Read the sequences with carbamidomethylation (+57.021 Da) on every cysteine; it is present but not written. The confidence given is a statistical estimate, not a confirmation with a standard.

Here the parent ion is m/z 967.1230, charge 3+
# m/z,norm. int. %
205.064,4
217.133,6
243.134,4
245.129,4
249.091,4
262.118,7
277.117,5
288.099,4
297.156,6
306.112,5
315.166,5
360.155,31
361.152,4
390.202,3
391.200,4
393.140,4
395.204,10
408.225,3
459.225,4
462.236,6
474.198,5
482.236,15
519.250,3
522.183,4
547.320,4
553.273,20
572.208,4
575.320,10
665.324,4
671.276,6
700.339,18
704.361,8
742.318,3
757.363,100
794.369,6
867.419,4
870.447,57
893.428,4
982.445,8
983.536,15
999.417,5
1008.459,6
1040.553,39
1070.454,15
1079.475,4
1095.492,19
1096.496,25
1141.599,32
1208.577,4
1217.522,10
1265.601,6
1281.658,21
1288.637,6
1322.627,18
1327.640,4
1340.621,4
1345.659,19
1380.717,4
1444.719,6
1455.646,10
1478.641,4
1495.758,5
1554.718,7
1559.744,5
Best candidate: GKEFIEYDNPFDVGM[Oxidation]TGLLGFASGYR, near certain
Modifications: oxidation on M15
Formula: C132H191N31O41S
Theoretical neutral mass: 2898.3534 Da
Precursor error: -2.2 ppm
Explained intensity: 82%
Backbone bonds with an ion: 20 of 25
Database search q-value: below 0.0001
Peak identities: 205.064 -> internal GM[Oxidation] | 217.133 -> internal PF-28 | 243.134 -> internal IE | 245.129 -> internal PF | 249.091 -> internal M[Oxidation]T | 277.117 -> internal EF | 288.099 -> internal GM[Oxidation]T-18 | 297.156 -> b3-18 | 306.112 -> internal GM[Oxidation]T | 315.166 -> b3 | 360.155 -> internal PFD | 390.202 -> internal EFI | 393.140 -> internal YDN | 395.204 -> y3 | 459.225 -> internal PFDV | 462.236 -> b4 | 474.198 -> internal DNPF | 482.236 -> y4 | 522.183 -> internal EYDN | 547.320 -> a5 | 553.273 -> y5 | 575.320 -> b5 | 700.339 -> y6 | 704.361 -> b6 | 757.363 -> y7 | 867.419 -> b7 | 870.447 -> y8 | 893.428 -> y17-18^2 | 982.445 -> b8 | 983.536 -> y9 | 1008.459 -> y19-17^2 | 1040.553 -> y10 | 1079.475 -> b9-17 | 1096.496 -> b9 | 1141.599 -> y11 | 1281.658 -> y13-64 | 1288.637 -> y12 | 1327.640 -> y13-18 | 1340.621 -> b11 | 1345.659 -> y13 | 1444.719 -> y14 | 1455.646 -> b12 | 1495.758 -> y15-64 | 1554.718 -> b13 | 1559.744 -> y15

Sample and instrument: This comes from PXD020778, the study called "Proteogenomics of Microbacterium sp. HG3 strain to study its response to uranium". The sample was prepared from Microbacterium sp. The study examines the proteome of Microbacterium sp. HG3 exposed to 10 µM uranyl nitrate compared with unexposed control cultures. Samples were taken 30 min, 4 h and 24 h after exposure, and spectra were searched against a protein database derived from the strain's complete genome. Recorded for this sample: strain: HG3. Digest: trypsin. Recorded on Q Exactive HF.